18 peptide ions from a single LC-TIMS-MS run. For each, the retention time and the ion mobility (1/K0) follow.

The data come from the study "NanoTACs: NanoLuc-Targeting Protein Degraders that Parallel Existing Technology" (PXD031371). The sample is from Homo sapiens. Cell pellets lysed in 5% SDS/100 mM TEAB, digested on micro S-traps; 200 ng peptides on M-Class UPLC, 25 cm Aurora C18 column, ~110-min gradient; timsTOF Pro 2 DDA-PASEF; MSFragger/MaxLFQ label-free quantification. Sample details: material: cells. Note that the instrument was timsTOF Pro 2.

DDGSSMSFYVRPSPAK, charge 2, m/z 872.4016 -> 1/K0 1.048, RT 62.0 min
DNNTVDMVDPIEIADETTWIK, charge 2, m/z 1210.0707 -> 1/K0 1.266, RT 110.4 min
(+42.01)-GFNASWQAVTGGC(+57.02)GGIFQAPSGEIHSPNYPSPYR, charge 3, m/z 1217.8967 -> 1/K0 1.097, RT 104.0 min
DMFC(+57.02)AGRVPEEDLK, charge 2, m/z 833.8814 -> 1/K0 1.069, RT 70.2 min
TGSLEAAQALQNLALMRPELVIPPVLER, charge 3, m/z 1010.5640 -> 1/K0 1.052, RT 112.7 min
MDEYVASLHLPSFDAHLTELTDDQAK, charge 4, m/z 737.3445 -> 1/K0 0.876, RT 99.2 min
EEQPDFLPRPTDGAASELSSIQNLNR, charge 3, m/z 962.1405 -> 1/K0 1.007, RT 94.0 min
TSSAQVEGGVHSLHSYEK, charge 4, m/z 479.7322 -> 1/K0 0.776, RT 42.3 min
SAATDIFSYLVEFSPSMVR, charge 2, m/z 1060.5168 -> 1/K0 1.174, RT 116.9 min
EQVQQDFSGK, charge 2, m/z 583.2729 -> 1/K0 0.878, RT 37.4 min
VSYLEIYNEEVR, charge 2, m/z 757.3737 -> 1/K0 1.021, RT 85.6 min
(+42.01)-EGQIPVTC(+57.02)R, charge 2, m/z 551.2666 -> 1/K0 0.840, RT 11.2 min
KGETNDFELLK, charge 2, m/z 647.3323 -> 1/K0 0.950, RT 56.5 min
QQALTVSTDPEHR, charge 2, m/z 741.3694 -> 1/K0 1.017, RT 41.5 min
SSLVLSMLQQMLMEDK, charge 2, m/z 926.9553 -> 1/K0 1.133, RT 115.5 min
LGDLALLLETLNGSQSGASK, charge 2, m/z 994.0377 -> 1/K0 1.231, RT 109.3 min
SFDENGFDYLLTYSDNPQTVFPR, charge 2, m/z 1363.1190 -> 1/K0 1.329, RT 109.4 min
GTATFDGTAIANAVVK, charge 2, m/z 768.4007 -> 1/K0 1.009, RT 81.2 min